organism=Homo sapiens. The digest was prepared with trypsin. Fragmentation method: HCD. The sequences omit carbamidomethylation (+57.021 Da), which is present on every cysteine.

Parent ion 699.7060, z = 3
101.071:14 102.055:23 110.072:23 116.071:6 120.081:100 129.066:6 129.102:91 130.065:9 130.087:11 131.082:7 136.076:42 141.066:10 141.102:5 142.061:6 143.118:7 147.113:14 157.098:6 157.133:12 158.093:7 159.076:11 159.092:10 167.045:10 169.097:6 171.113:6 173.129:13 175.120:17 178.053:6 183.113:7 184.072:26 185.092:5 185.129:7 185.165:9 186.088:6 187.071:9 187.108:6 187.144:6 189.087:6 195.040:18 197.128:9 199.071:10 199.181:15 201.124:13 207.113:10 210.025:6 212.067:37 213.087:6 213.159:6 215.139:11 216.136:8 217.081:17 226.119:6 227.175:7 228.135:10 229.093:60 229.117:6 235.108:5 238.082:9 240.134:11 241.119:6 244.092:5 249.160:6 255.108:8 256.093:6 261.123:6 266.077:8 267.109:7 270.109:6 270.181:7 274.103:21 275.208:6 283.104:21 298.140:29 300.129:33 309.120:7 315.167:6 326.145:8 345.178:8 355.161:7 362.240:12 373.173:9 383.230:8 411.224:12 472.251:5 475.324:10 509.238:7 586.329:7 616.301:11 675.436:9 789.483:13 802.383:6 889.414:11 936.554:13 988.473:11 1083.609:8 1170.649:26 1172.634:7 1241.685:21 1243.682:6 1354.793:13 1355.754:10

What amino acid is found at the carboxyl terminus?
Lysine, i.e. K.

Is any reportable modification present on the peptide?
No.

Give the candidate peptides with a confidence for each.
NNAASEGVLASFFNSLLSKK - 99%

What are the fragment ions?
imm(F) at 120.081 | y1-H2O at 129.102 | b2 at 229.093 | b2-NH3 at 212.067 | b3 at 300.129 | y10 at 1170.649 | imm(E) at 102.055 | b3-NH3 at 283.104 | y11 at 1241.685 | SEG internal at 274.103 | y1 at 147.113 | y7 at 789.483 | y8 at 936.554 | y12 at 1354.793 | y3 at 362.240 | y1-NH3 at 130.087 | y4 at 475.324 | y6 at 675.436 | SEGV internal at 373.173 | y9 at 1083.609 | GVL internal at 270.181 | NSL internal at 315.167 | SEG-H2O internal at 256.093 | y2 at 275.208

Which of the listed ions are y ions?
y1, y2, y3, y4, y6, y7, y8, y9, y10, y11 and y12.

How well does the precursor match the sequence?
A theoretical m/z of 699.7040 puts the error at +2.8 ppm.

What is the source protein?
Cytoplasmic dynein 1 light intermediate chain 2 (DYNC1LI2, O43237), residues 421 to 440.